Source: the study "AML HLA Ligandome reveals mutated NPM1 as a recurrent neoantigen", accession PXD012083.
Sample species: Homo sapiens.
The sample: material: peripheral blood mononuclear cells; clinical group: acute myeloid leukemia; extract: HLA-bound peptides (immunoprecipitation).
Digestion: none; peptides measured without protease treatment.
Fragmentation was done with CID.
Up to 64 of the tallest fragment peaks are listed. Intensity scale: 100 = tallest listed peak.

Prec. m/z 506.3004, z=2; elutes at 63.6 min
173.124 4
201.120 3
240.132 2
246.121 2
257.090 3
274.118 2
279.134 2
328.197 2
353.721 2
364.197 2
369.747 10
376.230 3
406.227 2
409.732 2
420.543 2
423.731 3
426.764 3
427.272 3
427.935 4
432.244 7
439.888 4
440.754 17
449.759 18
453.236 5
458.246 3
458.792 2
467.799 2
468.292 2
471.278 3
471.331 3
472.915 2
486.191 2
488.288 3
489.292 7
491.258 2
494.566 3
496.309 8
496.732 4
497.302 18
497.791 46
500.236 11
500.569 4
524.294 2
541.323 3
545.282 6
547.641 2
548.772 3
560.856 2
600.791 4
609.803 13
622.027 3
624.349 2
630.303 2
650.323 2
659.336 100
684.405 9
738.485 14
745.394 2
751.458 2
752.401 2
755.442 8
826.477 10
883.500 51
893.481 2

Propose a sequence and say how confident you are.
KGAAGRPLEL
Probability correct: 0.99
Other possibilities: none in contention

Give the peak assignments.
240.132 b3-NH3
328.197 b4
376.230 b8++
432.244 b9-NH3++
440.754 b9++
471.278 y4
497.302 p-H2O++
497.791 p-NH3++
524.294 b6-NH3
541.323 b6
684.405 y6
751.458 b8
755.442 y7
826.477 y8
883.500 y9

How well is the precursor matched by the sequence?
Since the calculated m/z is 506.3009, the error works out to -1.0 ppm.

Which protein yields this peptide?
Lamina-associated polypeptide 2, isoforms beta/gamma (TMPO, P42167), residues 368 to 377.